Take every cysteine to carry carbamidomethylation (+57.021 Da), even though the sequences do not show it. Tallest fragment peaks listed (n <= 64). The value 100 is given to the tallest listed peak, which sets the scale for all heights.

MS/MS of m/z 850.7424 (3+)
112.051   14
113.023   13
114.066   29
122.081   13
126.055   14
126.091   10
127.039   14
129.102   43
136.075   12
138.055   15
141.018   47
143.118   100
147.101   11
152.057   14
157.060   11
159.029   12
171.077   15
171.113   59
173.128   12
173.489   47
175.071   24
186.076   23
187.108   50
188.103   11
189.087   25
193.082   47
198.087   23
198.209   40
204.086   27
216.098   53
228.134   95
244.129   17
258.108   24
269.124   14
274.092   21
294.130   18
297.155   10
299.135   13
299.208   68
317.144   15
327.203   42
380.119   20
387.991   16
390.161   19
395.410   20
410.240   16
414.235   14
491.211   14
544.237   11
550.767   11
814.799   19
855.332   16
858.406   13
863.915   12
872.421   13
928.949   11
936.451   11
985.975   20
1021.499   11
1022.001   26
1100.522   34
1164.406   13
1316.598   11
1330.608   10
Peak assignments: 193.082 is y2 +SS, 294.130 is y3 +T, 171.113 is b2 +AV, 228.134 is b3 +G, 327.203 is b4 +V, 414.235 is b5 +S, 872.421 is b16++, 985.975 is b18++ +LN, 1021.499 is b19++ +A, 175.071 is y2-H2O, 390.161 is y4-H2O, 491.211 is y5-H2O, 143.118 is a2, 299.208 is a4, 244.129 is internal GVS, 299.135 is internal TNT-H2O, 317.144 is internal TNT, 1022.001 is b19++ isotope
Proposed peptides:
#1 AVGVSLNNDLENREMTLNATNTSS - probable, 90%
Calculated mass: 2549.2028 Da; Explained intensity: 40%; Stretches of unproven order: A1-V2, L6-T16, L17-N18, T20-N21

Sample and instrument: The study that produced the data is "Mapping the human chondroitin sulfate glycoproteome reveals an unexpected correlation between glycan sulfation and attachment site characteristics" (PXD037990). The proteins were cleaved with trypsin. Recorded with HCD fragmentation (instrument: Orbitrap Fusion).